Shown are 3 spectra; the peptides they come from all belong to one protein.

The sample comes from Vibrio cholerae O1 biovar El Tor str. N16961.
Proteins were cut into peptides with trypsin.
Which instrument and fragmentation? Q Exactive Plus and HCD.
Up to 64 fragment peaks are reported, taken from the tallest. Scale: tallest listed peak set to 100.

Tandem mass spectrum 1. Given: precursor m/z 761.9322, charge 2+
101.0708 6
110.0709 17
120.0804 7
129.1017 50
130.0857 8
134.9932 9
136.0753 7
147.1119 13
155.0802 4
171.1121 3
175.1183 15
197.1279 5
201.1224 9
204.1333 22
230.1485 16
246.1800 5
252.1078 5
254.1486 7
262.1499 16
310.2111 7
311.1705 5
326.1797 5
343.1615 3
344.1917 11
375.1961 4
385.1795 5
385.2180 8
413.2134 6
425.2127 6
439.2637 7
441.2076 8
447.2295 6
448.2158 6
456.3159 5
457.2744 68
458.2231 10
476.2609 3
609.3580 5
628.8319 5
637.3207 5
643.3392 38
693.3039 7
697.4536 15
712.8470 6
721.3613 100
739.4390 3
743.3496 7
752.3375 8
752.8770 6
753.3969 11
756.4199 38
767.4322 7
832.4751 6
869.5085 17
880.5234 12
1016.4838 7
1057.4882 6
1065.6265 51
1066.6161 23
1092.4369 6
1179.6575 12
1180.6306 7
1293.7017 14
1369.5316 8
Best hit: TKNNPVIIGEPGVGK (0.99)
Peak annotations:
y1-H2O: 129.1017
y1-NH3: 130.0857
y1: 147.1119
internal PG: 155.0802
internal IG: 171.1121
internal PV: 197.1279
y2: 204.1333
b2: 230.1485
internal PGV: 254.1486
internal PVI: 310.2111
internal NPV: 311.1705
b3-H2O: 326.1797
b3: 344.1917
internal NNPV: 425.2127
b4-NH3: 441.2076
y5: 457.2744
internal PVIIGE: 609.3580
b6-NH3: 637.3207
y7: 643.3392
a7: 739.4390
y8: 756.4199
b7: 767.4322
y9: 869.5085
b8: 880.5234
y11: 1065.6265
y12: 1179.6575
y13: 1293.7017

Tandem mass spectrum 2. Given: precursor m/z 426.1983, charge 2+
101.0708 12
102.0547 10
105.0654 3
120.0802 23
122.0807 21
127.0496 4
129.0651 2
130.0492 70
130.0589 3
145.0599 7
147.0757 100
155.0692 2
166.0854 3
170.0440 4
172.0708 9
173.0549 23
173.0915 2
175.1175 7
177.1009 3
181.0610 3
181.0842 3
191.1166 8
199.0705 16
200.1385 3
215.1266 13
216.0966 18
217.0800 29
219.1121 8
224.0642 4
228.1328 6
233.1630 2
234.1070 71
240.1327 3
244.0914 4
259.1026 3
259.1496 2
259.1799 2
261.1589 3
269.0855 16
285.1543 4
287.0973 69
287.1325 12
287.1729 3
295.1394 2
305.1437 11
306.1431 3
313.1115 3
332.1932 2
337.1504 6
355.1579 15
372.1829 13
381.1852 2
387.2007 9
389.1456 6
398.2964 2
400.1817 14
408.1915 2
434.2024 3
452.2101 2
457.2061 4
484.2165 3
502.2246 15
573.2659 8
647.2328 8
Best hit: DGNIFASQ (0.99)
Peak annotations:
Q immonium: 101.0708
F immonium: 120.0802
y1-H2O: 129.0651
y1-NH3: 130.0492
a2: 145.0599
y1: 147.0757
internal GN: 172.0708
b2: 173.0549
internal FA-CO: 191.1166
internal NI-CO: 200.1385
y2-H2O: 216.0966
y2-NH3: 217.0800
internal FA: 219.1121
internal NI: 228.1328
internal IF-CO: 233.1630
y2: 234.1070
a3: 259.1026
internal IF: 261.1589
b3-H2O: 269.0855
internal GNI: 285.1543
b3: 287.0973
y3-H2O: 287.1325
y3: 305.1437
internal FAS: 306.1431
internal IFA: 332.1932
a4: 372.1829
b4: 400.1817
y4-H2O: 434.2024
y4: 452.2101

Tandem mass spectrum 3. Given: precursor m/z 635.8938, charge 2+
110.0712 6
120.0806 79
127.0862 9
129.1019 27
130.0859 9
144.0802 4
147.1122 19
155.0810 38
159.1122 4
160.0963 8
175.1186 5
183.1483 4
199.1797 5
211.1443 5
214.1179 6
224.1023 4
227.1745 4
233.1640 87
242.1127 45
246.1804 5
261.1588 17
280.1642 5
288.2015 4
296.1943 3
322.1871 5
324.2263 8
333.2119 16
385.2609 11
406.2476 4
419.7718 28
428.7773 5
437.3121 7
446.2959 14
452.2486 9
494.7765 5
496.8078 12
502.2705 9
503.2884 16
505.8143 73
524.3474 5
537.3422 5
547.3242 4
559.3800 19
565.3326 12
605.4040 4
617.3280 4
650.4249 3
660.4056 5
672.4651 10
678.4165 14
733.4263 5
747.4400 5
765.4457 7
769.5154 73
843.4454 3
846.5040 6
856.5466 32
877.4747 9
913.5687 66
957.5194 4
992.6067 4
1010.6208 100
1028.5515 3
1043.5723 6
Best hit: FLPGSPILLSVK (0.99)
Peak annotations:
F immonium: 120.0806
internal PG-CO: 127.0862
y1-H2O: 129.1019
y1-NH3: 130.0859
y1: 147.1122
internal PG: 155.0810
internal LP-CO: 183.1483
internal IL-CO: 199.1797
internal LP: 211.1443
internal PGS-H2O: 224.1023
internal IL: 227.1745
a2: 233.1640
internal PGS: 242.1127
y2: 246.1804
b2: 261.1588
internal PIL: 324.2263
y3: 333.2119
y7++: 385.2609
y8-H2O++: 419.7718
y8++: 428.7773
internal PILL: 437.3121
y4: 446.2959
internal PGSPI: 452.2486
y10-H2O++: 496.8078
y10++: 505.8143
y5: 559.3800
internal PGSPIL: 565.3326
y6: 672.4651
y7: 769.5154
y8: 856.5466
y9: 913.5687
y10-H2O: 992.6067
y10: 1010.6208

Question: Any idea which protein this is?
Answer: Chaperone protein ClpB (clpB, Q9KU18).

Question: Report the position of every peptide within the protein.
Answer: TKNNPVIIGEPGVGK (198-212), FLPGSPILLSVK (838-849), DGNIFASQ (850-857).

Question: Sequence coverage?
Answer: A total of 35 of 857 residues (4%).